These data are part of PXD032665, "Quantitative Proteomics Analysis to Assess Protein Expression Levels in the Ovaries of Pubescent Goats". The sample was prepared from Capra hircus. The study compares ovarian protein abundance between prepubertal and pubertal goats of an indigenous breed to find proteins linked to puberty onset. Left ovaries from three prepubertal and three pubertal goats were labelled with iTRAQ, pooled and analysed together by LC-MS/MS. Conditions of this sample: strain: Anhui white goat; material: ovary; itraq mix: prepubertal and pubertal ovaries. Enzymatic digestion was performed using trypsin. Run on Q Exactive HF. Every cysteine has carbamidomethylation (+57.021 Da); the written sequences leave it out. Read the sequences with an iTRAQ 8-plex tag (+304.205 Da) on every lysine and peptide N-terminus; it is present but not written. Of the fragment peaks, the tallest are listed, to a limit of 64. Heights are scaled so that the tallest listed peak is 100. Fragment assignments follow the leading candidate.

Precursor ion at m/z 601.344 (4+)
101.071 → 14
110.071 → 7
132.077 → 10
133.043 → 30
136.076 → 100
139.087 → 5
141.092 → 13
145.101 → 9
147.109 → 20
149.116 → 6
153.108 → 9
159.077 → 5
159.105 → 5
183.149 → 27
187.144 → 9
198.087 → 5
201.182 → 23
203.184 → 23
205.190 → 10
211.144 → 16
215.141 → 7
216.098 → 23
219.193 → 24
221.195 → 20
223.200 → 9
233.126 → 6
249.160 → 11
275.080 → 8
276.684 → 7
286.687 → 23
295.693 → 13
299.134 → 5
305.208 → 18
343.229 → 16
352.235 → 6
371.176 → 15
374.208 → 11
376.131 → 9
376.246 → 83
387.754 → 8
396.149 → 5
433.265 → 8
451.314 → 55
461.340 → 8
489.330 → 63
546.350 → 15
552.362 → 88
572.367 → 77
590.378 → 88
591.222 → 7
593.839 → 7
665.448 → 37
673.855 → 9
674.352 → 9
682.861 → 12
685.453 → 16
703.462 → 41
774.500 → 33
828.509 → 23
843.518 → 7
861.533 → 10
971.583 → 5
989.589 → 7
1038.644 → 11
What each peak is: 451.31 [y1 +K], 552.36 [y2 +T], 276.68 [y2++], 665.45 [y3 +I], 828.51 [y4 +Y], 1038.64 [y6 +PL], 376.25 [b1 +A], 489.33 [b2 +I], 590.38 [b3 +T], 703.46 [b4 +I], 774.50 [b5 +A], 861.53 [b6 +S], 989.59 [b7 +Q], 572.37 [b3-H2O], 685.45 [b4-H2O], 843.52 [b6-H2O], 971.58 [b7-H2O], 461.34 [a2], 159.08 [internal-AS], 183.15 [internal-PL-CO], 198.09 [internal-SQ-H2O], 211.14 [internal-PL], 216.10 [internal-SQ], 275.08 [internal-NC], 371.18 [internal-CPL], 374.21 [internal-PLY], 101.07 [imm. Q], 133.04 [imm. C(cam)], 136.08 [imm. Y]
Assignment: AITIASQTNCPLYITK 0.99
Calculated monoisotopic mass: 2401.3500 Da
Explained intensity: 70%
Cleavages seen: 12 of 15
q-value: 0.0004
Precursor neutral mass: 2401.347 Da
Residues the ladder does not order: T8-C10, P11-L12